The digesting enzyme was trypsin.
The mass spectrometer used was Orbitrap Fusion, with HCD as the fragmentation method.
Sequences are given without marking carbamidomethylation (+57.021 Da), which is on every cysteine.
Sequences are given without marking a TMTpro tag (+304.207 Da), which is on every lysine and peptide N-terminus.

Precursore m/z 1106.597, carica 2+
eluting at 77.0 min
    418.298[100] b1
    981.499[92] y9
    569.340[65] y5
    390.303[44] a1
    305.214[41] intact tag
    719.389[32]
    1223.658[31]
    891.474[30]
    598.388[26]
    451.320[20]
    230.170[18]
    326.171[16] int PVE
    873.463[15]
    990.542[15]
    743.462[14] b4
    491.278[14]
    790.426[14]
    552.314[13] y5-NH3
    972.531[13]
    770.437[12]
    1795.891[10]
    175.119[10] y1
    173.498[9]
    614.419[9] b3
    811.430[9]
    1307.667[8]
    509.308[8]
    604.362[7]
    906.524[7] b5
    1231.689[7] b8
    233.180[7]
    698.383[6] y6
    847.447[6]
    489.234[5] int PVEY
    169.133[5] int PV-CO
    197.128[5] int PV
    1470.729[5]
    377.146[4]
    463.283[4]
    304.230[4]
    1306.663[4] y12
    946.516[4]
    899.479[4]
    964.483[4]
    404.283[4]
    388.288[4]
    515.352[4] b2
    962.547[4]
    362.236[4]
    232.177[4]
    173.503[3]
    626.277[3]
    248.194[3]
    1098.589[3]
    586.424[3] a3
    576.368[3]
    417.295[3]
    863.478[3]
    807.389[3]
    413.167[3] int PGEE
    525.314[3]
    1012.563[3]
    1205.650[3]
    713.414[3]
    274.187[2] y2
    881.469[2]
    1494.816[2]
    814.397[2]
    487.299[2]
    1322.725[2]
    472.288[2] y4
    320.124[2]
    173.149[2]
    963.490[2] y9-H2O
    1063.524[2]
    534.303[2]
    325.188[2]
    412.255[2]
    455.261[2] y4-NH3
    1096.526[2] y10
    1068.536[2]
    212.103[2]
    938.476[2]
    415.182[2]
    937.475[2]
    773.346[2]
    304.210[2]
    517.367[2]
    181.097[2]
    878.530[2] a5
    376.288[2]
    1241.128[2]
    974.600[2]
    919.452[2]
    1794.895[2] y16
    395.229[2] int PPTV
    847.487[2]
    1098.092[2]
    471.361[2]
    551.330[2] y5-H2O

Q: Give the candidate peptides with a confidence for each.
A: LPVEYPLDPGEEPPTVR
P(correct): 0.99
Probable second peptide in the scan: GELDATVPNLEGDFK/2 at m/z 1107.10, with y1 451.320, b2 491.278, y2 598.388, b3 604.362, y3 713.414, b4 719.389, y4 770.437, b5 790.426, b6 891.474, y5 899.479, b7 990.542, y6 1012.563, y8 1223.658, y9 1322.725, y11 1494.816